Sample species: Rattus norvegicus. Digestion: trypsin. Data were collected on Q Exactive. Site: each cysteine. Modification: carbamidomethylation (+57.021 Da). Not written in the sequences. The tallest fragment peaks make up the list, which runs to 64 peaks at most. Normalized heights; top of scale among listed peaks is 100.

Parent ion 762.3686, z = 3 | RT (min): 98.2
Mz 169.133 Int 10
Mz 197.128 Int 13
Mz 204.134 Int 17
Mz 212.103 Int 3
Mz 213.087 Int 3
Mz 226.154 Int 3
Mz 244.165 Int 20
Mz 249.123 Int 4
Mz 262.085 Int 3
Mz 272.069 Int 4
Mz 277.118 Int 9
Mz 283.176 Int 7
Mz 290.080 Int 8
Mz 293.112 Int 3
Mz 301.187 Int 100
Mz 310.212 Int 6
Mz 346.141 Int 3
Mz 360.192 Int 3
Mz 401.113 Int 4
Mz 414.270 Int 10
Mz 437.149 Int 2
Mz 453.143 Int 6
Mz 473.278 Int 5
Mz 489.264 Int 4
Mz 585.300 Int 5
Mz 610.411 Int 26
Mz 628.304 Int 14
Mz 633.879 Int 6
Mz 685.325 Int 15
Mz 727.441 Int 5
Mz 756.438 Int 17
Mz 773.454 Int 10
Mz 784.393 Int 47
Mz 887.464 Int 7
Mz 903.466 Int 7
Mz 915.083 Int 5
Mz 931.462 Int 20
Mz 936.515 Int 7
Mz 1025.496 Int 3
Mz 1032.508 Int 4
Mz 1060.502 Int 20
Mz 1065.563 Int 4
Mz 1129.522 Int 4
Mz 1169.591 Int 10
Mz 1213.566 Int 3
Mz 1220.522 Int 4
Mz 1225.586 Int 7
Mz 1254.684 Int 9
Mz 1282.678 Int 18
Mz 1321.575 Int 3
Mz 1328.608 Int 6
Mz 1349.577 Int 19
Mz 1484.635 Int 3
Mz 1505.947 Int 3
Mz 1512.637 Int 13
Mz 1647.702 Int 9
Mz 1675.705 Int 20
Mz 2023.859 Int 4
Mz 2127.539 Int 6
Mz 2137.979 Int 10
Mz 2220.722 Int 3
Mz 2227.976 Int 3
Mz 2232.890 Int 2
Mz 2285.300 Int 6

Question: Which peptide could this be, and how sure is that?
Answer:
1. VREAGDGVFECEYYPVIPGK (99%)

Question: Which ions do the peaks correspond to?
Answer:
204.134	y2
301.187	y3
414.270	y4
773.454	y7
936.515	y8
1065.563	y9
1225.586	y10
628.304	b6
685.325	b7
784.393	b8
931.462	b9
1060.502	b10
1349.577	b12
1512.637	b13
1675.705	b14
283.176	y3-H2O
903.466	a9
1032.508	a10
1321.575	a12
1484.635	a13
1647.702	a14
169.133	internal PV-CO
197.128	internal PV
249.123	internal FE-CO
262.085	internal EC-CO
272.069	internal EC-H2O
277.118	internal FE
290.080	internal EC
293.112	internal EY
310.212	internal PVI
360.192	internal YPV
437.149	internal FEC
453.143	internal CEY
473.278	internal YPVI

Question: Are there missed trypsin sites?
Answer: 1 in total, after R2.

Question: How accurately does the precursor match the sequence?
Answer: We calculate m/z 762.3684, so the error is +0.2 ppm.

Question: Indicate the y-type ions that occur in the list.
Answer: y2, y3, y4, y7, y8, y9 and y10.